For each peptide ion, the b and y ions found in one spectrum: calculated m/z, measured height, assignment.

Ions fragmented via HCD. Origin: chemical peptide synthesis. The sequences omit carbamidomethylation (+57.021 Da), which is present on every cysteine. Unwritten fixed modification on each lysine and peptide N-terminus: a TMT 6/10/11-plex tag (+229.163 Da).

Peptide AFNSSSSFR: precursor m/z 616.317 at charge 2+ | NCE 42
175.119	999	y1
301.207	500	b1
322.187	110	y2
409.219	50	y3
448.276	230	b2
496.251	40	y4
562.319	290	b3
583.283	80	y5
649.351	190	b4
670.315	130	y6
736.383	200	b5
784.358	120	y7
823.415	180	b6
910.447	110	b7
931.427	190	y8

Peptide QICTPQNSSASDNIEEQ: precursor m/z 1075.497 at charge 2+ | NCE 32
147.076	430	y1
276.119	80	y2
358.229	220	b1
405.162	60	y3
471.313	300	b2
631.344	390	b3
732.391	999	b4
957.503	300	b6
1071.545	240	b7
1158.578	190	b8
1245.609	130	b9
1316.647	150	b10
1518.706	40	b12

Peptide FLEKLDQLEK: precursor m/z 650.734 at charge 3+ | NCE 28
376.276	70	y1
377.239	30	b1
488.815	30	b4^2+
490.323	20	b2
505.318	50	y2
545.357	60	b5^2+
602.871	999	b6^2+
618.402	50	y3
619.365	30	b3
666.419	70	y7^2+
666.900	130	b7^2+
723.442	70	b8^2+
730.940	40	y8^2+
746.461	340	y4
787.482	60	y9^2+
787.963	90	b9^2+

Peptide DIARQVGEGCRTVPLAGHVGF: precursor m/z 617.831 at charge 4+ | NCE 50
166.086	160	y1
223.108	90	y2
343.213	120	b4^2+
345.197	999	b1
407.243	40	b5^2+
456.777	30	b6^2+
458.281	130	b2
485.288	40	b7^2+
491.259	80	b11^3+
524.942	50	b12^3+
529.318	90	b3
549.809	60	b8^2+
557.965	30	b13^3+
578.320	60	b9^2+
590.316	40	b14^3+
628.010	30	b15^3+
651.689	10	b16^3+
658.335	50	b10^2+
670.697	10	b17^3+
685.419	20	b4
778.886	70	y15^2+
828.420	30	y16^2+
884.970	10	b14^2+
941.512	10	b15^2+
970.500	10	y18^2+

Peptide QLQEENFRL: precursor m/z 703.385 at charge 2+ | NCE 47
288.203	90	y2
358.229	999	b1
435.271	70	y3
471.313	500	b2
549.314	120	y4
599.371	390	b3
678.357	80	y5
728.414	270	b4
807.400	30	y6
857.457	150	b5
935.458	120	y7
971.500	70	b6
1048.542	30	y8

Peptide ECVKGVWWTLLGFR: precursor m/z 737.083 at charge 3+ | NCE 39
175.119	649	y1
322.187	60	y2
359.213	310	b1
379.209	220	y3
488.289	270	b4^2+
492.293	150	y4
516.799	410	b5^2+
519.243	230	b2
566.333	999	b6^2+
605.377	150	y5
618.312	130	b3
659.373	729	b7^2+
706.425	310	y6
752.413	410	b8^2+
796.469	180	y11^2+
802.937	649	b9^2+
846.003	140	y12^2+
859.479	320	b10^2+
892.504	340	y7
916.021	120	b11^2+
926.019	220	y13^2+
944.531	120	b12^2+
975.570	40	b4
1018.066	120	b13^2+
1032.591	30	b5
1078.583	320	y8
1131.660	40	b6
1177.652	40	y9
1234.673	190	y10
1317.739	20	b7

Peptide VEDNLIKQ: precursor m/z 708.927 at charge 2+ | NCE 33
329.239	390	b1
458.281	260	b2
504.334	529	y2
573.308	839	b3
617.418	210	y3
635.892	999	b7^2+
687.351	180	b4
730.502	110	y4
800.435	270	b5
844.545	539	y5
913.519	320	b6
959.572	150	y6
1088.615	250	y7

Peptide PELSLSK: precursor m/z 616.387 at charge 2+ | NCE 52
327.223	50	b1
376.276	270	y1
456.266	999	b2
463.308	330	y2
569.350	250	b3
576.392	80	y3
656.382	220	b4
663.424	120	y4
769.466	20	b5
776.508	30	y5

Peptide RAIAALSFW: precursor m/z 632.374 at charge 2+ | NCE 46
205.097	589	y1
321.218	330	b4^2+
352.166	120	y2
356.737	549	b5^2+
386.271	320	b1
413.279	210	b6^2+
456.795	70	b7^2+
457.308	140	b2
570.393	200	b3
641.430	699	b4
712.467	999	b5
825.551	190	b6
912.583	110	b7